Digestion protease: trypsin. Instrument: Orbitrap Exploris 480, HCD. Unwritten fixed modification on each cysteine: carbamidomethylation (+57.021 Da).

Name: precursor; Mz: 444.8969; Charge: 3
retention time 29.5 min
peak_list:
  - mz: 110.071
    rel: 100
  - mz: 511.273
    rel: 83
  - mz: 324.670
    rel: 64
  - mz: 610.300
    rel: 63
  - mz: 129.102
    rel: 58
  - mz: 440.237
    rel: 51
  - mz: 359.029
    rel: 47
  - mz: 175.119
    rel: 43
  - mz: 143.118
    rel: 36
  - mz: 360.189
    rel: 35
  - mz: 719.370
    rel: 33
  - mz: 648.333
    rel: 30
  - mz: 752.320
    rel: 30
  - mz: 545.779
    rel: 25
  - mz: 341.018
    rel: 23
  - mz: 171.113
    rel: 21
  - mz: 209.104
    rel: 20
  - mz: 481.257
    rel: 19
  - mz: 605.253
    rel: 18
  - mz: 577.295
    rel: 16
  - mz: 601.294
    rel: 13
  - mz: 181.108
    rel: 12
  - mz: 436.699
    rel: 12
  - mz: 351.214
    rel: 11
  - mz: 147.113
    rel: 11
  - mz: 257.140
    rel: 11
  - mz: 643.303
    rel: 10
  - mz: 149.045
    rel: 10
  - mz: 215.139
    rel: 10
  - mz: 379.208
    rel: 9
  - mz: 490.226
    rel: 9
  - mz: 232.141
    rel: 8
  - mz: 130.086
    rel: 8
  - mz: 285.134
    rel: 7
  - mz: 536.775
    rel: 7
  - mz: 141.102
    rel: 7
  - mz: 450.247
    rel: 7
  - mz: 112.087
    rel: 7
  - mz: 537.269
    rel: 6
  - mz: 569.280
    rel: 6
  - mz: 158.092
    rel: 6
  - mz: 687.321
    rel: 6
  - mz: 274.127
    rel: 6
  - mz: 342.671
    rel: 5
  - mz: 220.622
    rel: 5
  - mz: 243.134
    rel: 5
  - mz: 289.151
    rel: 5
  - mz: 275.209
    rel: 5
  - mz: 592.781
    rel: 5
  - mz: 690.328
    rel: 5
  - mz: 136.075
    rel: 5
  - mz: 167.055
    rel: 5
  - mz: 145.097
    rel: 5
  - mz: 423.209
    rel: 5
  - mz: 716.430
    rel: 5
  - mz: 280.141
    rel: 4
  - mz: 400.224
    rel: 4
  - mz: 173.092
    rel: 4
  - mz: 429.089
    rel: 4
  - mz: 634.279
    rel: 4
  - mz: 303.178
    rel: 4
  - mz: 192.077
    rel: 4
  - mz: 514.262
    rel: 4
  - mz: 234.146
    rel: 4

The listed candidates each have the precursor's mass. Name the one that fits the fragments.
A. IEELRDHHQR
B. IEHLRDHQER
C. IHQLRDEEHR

The peptide is IEELRDHHQR (A). Number of matched b and y ions: 10 for A, 5 for B and 3 for C.

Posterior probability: 99%
Interpreted peaks: Imm-H 110.07, Imm-R-NH3 112.09, y1-NH3 158.09, y1 175.12, a2 215.14, y3²⁺ 220.62, b2 243.13, y4²⁺ 289.15, y2 303.18, y3-NH3 423.21, y3 440.24, y7²⁺ 481.26, int ELRD 514.26, y8-H2O²⁺ 536.78, y8-NH3²⁺ 537.27, y8²⁺ 545.78, y4 577.30, y9-H2O²⁺ 601.29, y9²⁺ 610.30